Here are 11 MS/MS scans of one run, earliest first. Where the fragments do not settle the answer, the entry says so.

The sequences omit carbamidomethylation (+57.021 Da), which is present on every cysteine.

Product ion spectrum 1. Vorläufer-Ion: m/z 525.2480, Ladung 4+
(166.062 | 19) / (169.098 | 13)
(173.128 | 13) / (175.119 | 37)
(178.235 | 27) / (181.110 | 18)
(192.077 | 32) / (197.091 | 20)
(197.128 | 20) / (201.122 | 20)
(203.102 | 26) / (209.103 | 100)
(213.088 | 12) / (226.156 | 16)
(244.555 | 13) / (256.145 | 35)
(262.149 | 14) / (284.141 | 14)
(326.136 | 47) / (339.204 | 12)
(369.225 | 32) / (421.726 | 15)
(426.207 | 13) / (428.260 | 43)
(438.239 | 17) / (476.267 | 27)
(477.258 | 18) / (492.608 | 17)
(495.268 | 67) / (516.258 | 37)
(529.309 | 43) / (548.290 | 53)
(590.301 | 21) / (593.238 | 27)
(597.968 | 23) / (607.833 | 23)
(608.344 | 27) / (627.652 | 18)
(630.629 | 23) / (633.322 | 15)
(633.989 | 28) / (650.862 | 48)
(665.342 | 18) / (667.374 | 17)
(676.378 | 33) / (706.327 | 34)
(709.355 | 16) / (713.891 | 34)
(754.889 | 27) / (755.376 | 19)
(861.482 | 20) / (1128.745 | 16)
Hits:
#1 AHPWTKDS[Phospho]PGAGHFTPGVR	0.80
#2 AHPWT[Phospho]KDSPGAGHFTPGVR	0.10
Ion assignments for the leading candidate:
y(1)	175.119
a(2)	181.110
b(2)	209.103
y(4)	428.260
y(5)	529.309
y(11)++	548.290
y(17)+++	630.629
y(6)	676.378
y(15)-H3PO4++	754.889

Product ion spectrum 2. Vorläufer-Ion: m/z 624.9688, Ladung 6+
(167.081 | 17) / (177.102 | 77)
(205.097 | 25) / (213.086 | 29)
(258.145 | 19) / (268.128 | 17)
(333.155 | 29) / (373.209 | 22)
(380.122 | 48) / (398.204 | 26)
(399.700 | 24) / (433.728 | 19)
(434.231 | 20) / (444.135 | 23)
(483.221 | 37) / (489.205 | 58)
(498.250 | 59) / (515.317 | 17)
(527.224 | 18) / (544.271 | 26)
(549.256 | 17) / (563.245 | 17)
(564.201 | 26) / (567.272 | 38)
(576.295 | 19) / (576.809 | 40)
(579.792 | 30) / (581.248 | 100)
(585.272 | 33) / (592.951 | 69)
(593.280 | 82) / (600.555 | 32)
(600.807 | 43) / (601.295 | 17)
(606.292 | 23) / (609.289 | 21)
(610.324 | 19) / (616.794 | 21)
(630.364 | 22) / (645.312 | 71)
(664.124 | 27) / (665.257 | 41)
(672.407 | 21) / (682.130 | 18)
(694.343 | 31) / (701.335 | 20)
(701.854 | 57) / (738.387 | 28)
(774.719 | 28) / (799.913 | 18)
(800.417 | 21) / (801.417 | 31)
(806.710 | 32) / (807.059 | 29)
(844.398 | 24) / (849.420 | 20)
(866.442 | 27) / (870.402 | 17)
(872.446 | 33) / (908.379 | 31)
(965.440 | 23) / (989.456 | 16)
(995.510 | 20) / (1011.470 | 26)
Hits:
#1 GFQPS[Phospho]RPTAQQEPDGKPASSPVIMASQTTHKEEK	0.25
#2 GFQPSRPT[Phospho]AQQEPDGKPASSPVIMASQTTHKEEK	0.15
#3 GFQPSRPTAQQEPDGKPASS[Phospho]PVIMASQTTHKEEK	0.15
Ion assignments for the leading candidate:
a(2)	177.102
b(2)	205.097
y(2)-H2O	258.145
b(3)	333.155
y(9)++	544.271
y(10)++	579.792
y(11)++	645.312
y(12)++	701.854
y(14)++	799.913
y(14)++ M+1	800.417
y(7)	872.446

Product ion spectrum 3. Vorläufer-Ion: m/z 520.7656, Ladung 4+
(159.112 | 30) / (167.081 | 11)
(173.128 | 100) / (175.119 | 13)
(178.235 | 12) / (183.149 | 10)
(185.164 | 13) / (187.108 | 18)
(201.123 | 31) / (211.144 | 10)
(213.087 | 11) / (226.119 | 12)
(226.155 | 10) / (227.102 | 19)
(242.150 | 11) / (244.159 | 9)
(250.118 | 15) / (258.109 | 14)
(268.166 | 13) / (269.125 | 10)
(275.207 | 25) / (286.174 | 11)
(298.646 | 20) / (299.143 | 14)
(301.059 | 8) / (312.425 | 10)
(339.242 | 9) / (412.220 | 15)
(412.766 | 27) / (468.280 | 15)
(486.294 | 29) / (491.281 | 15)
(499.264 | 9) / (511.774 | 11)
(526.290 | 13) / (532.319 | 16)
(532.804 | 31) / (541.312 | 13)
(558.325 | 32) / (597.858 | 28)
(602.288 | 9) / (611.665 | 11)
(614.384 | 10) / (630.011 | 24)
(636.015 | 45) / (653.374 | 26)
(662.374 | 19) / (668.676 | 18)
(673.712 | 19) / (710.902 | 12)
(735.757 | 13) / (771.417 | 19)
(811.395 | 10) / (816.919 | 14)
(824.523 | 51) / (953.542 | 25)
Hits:
#1 NYKSS[Phospho]PEIQEPIKPLEK	0.60
#2 NYKS[Phospho]SPEIQEPIKPLEK	0.15
#3 NY[Phospho]KSSPEIQEPIKPLEK	0.15
Ion assignments for the leading candidate:
a(2)	250.118
y(7)++	412.766
y(4)-H2O	468.280
y(4)	486.294
y(9)-H2O++	532.319
y(9)-NH3++	532.804
y(9)++	541.312
y(10)++	597.858
y(5)	614.384
y(11)-H2O++	653.374
y(11)++	662.374
y(12)++	710.902
y(7)	824.523

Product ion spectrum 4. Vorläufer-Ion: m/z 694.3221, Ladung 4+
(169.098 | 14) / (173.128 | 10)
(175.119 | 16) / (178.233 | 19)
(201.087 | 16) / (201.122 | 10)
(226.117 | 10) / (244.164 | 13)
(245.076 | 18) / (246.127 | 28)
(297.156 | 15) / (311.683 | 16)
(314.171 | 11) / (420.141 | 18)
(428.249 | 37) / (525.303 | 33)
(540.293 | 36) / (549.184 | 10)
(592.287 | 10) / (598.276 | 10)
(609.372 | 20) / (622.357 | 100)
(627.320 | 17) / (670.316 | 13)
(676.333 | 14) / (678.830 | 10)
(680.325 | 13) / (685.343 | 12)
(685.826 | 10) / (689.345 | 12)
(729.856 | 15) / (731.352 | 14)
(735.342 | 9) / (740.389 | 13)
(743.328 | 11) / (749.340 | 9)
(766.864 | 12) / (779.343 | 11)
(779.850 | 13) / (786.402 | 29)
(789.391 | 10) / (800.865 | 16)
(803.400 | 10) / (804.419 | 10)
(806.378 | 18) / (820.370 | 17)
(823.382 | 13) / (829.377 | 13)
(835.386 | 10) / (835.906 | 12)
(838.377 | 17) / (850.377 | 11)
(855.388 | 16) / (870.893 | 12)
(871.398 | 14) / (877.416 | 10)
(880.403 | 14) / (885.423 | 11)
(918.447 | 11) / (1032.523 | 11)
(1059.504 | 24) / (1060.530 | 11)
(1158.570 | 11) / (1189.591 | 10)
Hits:
#1 FPVREDLSDVT[Phospho]DEDTGPAQPPPPSK	0.55
#2 FPVREDLSDVTDEDT[Phospho]GPAQPPPPSK	0.30
Ion assignments for the leading candidate:
int(GPA)	226.117
int(PAQ)	297.156
y(6)++	311.683
y(3)-NH3	314.171
y(4)	428.249
y(5)	525.303
y(6)	622.357
b(12)-H3PO4++	678.830
b(14)-H3PO4++	800.865
y(8)-NH3	804.419
b(9)	1059.504
b(10)	1158.570

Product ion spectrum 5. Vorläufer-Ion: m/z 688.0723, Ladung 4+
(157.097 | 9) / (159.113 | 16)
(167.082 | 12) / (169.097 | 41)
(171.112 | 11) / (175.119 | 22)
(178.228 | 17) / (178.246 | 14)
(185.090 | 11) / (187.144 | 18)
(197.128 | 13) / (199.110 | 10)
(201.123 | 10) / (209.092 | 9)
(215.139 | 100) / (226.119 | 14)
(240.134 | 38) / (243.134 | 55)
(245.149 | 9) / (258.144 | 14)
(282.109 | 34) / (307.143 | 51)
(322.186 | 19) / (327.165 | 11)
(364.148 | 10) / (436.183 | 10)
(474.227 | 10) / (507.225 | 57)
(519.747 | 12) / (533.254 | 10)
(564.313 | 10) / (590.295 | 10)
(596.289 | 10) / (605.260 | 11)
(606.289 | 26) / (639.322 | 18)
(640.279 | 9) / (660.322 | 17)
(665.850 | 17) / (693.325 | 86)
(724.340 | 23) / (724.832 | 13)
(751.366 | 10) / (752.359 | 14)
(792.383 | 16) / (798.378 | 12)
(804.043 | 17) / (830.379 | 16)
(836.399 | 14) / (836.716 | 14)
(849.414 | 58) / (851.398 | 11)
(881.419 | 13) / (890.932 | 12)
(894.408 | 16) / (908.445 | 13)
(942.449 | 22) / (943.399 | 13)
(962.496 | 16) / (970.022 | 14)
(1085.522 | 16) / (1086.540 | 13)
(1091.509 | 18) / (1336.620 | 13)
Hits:
#1 LEPAASSLS[Phospho]PDHKNMEIGVSVAECK	0.70
#2 LEPAASS[Phospho]LSPDHKNMEIGVSVAECK	0.15
#3 LEPAAS[Phospho]SLSPDHKNMEIGVSVAECK	0.10
Ion assignments for the leading candidate:
int(GV)	157.097
int(PA)	169.097
int(IG)	171.112
int(SL)	201.123
a(2)	215.139
int(PAA)	240.134
b(2)	243.134
int(SVA)	258.144
y(2)	307.143
int(PAAS)	327.165
y(3)	436.183
y(4)	507.225
y(5)	606.289
y(6)	693.325
y(13)-NH3++	724.340
y(7)	792.383
y(22)+++	804.043
y(8)	849.414
y(9)	962.496
y(20)-H3PO4++	1085.522
y(12)	1336.620

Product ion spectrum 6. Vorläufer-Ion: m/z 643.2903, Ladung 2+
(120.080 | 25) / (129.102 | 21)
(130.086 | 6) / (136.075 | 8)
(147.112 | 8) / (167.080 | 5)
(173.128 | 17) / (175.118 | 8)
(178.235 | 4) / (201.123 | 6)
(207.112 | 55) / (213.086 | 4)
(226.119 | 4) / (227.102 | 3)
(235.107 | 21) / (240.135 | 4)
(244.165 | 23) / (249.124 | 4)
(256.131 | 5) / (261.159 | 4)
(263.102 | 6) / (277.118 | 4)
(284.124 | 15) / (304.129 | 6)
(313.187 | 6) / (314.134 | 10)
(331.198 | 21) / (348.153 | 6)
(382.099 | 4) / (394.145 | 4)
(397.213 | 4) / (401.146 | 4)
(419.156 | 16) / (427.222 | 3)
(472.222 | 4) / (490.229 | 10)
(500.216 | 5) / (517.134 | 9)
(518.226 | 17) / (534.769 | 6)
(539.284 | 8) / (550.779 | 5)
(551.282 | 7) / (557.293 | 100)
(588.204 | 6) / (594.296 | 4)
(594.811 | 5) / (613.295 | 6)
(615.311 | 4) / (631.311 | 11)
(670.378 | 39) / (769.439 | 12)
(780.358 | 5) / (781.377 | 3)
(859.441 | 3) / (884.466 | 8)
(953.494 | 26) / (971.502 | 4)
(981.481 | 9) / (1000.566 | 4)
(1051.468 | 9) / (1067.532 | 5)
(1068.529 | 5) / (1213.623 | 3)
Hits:
#1 SFS[Phospho]DVLPESPK	0.99
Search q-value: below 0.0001
Ion assignments:
imm F	120.080
y(1)-H2O	129.102
y(1)-NH3	130.086
y(1)	147.112
a(2)	207.112
int(PE)	227.102
b(2)	235.107
y(2)	244.165
b(3)-H3PO4	304.129
y(3)-H2O	313.187
int(PES)	314.134
y(3)	331.198
int(S[Phospho]DV)	382.099
b(4)-H3PO4	419.156
b(4)	517.134
b(5)-H3PO4	518.226
y(5)-H2O	539.284
y(10)-H3PO4++	550.779
y(5)	557.293
parent-H3PO4++	594.296
b(6)-H3PO4	631.311
y(6)	670.378
y(7)	769.439
y(8)	884.466
y(9)-H3PO4	953.494
y(9)	1051.468

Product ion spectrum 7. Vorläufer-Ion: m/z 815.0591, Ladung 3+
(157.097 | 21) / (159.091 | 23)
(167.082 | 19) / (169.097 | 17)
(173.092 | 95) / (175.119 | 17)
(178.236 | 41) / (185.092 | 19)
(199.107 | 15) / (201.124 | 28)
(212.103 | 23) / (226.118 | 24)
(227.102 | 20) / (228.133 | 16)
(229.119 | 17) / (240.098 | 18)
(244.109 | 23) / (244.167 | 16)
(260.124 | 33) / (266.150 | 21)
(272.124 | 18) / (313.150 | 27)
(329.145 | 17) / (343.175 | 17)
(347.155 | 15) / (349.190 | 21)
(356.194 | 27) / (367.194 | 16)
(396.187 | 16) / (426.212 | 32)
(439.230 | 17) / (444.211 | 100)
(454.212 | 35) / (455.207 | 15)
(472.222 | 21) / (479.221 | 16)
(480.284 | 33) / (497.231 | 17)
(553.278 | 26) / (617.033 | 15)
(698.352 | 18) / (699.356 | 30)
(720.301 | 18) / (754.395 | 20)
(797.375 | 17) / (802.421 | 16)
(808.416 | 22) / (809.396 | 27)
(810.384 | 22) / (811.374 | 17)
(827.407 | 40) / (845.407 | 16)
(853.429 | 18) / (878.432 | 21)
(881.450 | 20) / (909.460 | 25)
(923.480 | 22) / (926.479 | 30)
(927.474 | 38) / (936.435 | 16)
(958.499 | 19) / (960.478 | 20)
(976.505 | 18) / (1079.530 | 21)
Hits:
#1 EVGWVQQVPNTTT[Phospho]PPATLPSSGP	0.50
#2 EVGWVQQVPNTTTPPAT[Phospho]LPSSGP	0.15
#3 EVGWVQQVPNT[Phospho]TTPPATLPSSGP	0.10
#4 EVGWVQQVPNTT[Phospho]TPPATLPSSGP	0.10
Ion assignments for the leading candidate:
int(VG)	157.097
imm W	159.091
int(PS-H2O)	167.082
int(PA)	169.097
y(2)	173.092
int(PS)	185.092
a(2)	201.124
int(PN)	212.103
b(2)	229.119
int(GW)	244.109
y(3)	260.124
int(PPA)	266.150
int(PSS)	272.124
int(PNT)	313.150
y(4)-H2O	329.145
int(VGW)	343.175
y(4)	347.155
int(VQQ)	356.194
int(QVPN)	439.230
y(5)	444.211
b(4)-H2O	454.212
b(4)	472.222
int(PPATL)	480.284
b(5)-H2O	553.278
b(6)	699.356
y(9)-H2O	808.416
parent-NH3+++	809.396
b(7)-NH3	810.384
b(7)	827.407
b(8)-NH3	909.460
y(10)	923.480
b(8)	926.479

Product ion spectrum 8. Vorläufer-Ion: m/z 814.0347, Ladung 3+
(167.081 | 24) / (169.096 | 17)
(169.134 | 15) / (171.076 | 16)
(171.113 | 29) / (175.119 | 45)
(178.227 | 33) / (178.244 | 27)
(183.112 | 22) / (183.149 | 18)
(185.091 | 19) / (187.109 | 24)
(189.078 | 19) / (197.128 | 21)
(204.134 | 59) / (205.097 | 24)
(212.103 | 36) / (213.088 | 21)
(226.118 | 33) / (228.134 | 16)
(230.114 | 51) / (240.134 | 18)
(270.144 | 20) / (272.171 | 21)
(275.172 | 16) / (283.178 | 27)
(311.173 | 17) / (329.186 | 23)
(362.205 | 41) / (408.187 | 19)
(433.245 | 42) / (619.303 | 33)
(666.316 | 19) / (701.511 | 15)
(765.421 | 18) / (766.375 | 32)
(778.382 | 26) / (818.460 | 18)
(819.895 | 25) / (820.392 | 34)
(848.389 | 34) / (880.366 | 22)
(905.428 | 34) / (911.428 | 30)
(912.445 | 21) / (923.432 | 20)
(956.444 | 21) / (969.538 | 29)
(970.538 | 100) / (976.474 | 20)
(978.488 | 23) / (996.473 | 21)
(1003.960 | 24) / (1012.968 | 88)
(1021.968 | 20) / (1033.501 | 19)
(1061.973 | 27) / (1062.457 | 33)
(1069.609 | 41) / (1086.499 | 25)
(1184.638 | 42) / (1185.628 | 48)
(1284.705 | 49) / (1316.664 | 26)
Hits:
#1 GLFGGSGQT[Phospho]FDREELFGEASAGK	0.90
#2 GLFGGS[Phospho]GQTFDREELFGEASAGK	0.10
Ion assignments for the leading candidate:
b(2)	171.113
y(2)-NH3	187.109
y(2)	204.134
int(ASA-H2O)	212.103
int(ASA)	230.114
y(3)	275.172
y(4)	362.205
y(5)	433.245
y(7)	619.303
y(8)	766.375
y(14)++	778.382
y(15)-H3PO4++	819.895
y(15)-H3PO4++ M+1	820.392
y(17)-H3PO4++	912.445
y(20)-H3PO4++	1012.968
y(20)++	1061.973
y(21)-H3PO4++	1086.499

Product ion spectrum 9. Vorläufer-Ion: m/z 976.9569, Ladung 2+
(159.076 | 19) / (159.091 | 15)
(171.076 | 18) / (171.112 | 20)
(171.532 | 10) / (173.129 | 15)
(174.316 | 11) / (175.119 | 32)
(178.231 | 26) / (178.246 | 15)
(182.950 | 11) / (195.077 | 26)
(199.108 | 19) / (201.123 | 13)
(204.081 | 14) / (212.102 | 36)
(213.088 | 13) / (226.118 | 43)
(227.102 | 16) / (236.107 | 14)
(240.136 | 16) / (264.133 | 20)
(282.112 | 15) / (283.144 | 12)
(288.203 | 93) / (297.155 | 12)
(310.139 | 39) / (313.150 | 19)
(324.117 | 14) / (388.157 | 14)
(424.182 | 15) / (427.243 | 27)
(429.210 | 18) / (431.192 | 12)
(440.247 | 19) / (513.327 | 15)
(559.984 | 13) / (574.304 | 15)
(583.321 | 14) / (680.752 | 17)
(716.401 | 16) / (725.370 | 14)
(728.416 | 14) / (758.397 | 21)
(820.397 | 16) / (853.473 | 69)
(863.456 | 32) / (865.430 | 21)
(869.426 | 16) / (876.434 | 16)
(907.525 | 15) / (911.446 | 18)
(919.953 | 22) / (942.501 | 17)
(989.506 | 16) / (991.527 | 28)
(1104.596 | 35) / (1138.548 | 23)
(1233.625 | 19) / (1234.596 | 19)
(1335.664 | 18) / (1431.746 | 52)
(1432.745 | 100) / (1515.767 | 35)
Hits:
#1 NPET[Phospho]PTELQFIEADLR	0.99
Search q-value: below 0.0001
Ion assignments:
y(1)	175.119
b(2)-NH3	195.077
b(2)	212.102
y(2)	288.203
a(3)	313.150
b(3)-NH3	324.117
b(4)-H3PO4	424.182
y(6)	716.401
y(7)	863.456
y(8)	991.527
y(9)	1104.596
y(10)	1233.625
y(12)	1431.746

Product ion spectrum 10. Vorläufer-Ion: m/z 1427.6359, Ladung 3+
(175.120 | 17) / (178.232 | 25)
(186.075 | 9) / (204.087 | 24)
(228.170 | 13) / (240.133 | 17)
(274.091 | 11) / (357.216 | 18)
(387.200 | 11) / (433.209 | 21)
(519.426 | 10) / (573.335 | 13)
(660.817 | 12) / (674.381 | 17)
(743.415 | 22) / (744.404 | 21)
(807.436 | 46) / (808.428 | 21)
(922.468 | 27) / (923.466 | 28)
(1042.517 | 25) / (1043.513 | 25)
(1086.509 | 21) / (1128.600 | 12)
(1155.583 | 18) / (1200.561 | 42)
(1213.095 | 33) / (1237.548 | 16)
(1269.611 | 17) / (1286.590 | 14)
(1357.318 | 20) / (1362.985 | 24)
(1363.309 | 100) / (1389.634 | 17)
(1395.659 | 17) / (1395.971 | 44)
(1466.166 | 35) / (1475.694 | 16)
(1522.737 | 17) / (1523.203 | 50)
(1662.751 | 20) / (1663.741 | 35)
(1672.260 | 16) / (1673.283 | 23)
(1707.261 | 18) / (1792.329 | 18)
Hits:
#1 VKEFGIS[Phospho]PSDIPFSQGGGSRPDLS[Phospho]PSYDYDDFSPSITR	0.45
#2 VKEFGIS[Phospho]PSDIPFS[Phospho]QGGGSRPDLSPSYDYDDFSPSITR	0.10
#3 VKEFGIS[Phospho]PSDIPFSQGGGS[Phospho]RPDLSPSYDYDDFSPSITR	0.10
#4 VKEFGISPS[Phospho]DIPFSQGGGSRPDLS[Phospho]PSYDYDDFSPSITR	0.05
Ion assignments for the leading candidate:
y(1)	175.120
b(2)	228.170
b(3)	357.216
y(5)	573.335
b(6)	674.381
b(7)-H3PO4	743.415
y(7)	807.436
y(8)	922.468
y(8) M+1	923.466
b(10)-H3PO4	1042.517
b(10)-H3PO4 M+1	1043.513
b(11)-H3PO4	1155.583
y(10)	1200.561
y(14)	1662.751
y(30)-NH3++	1663.741

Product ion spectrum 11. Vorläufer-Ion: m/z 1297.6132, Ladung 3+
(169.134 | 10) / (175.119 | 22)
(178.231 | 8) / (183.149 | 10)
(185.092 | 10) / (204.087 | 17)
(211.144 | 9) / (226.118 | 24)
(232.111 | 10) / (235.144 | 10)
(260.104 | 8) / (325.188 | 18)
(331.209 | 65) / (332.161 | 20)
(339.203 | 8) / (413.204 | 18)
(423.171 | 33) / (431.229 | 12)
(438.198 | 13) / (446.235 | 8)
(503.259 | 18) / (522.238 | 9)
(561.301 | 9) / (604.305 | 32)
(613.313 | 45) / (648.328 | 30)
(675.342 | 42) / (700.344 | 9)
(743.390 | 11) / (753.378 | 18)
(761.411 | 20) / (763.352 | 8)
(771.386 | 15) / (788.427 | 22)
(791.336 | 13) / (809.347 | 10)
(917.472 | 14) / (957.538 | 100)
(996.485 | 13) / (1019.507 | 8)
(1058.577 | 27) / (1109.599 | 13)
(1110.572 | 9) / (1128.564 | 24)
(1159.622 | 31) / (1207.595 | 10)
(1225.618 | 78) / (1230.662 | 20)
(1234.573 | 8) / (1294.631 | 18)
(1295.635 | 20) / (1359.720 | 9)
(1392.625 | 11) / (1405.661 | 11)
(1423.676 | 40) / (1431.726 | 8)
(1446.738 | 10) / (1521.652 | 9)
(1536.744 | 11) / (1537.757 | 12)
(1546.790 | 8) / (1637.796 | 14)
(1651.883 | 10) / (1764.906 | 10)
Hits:
#1 VYCVEGTPINFSTATSLSDLTIES[Phospho]PPNELATGDGVR	0.90
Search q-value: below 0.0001
Ion assignments:
y(1)	175.119
int(PI-CO)	183.149
int(PI)	211.144
a(2)	235.144
int(PIN)	325.188
y(3)	331.209
b(3)	423.171
int(PPNE)	438.198
y(4)	446.235
y(5)	503.259
b(4)	522.238
y(6)	604.305
y(12)++	613.313
y(7)	675.342
y(8)	788.427
b(7)-H2O	791.336
b(7)	809.347
y(9)	917.472
y(11)	1128.564
y(12)-H2O	1207.595
y(12)	1225.618
y(13)-H3PO4	1294.631
y(13)-H3PO4 M+1	1295.635
y(13)	1392.625
y(14)-H3PO4	1423.676
y(14)	1521.652

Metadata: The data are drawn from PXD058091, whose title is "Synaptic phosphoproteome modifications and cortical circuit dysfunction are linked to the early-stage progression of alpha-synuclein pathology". The sample was taken from Mus musculus. The sample: strain: C57; material: sensorimotor cortex homogenate; treatment: alpha-synuclein preformed fibrils; time: 3 months post-injection; extract: phosphopeptide enrichment (PolyMAC). The proteins were cleaved with trypsin. Run on Orbitrap Fusion Lumos, fragmented with HCD.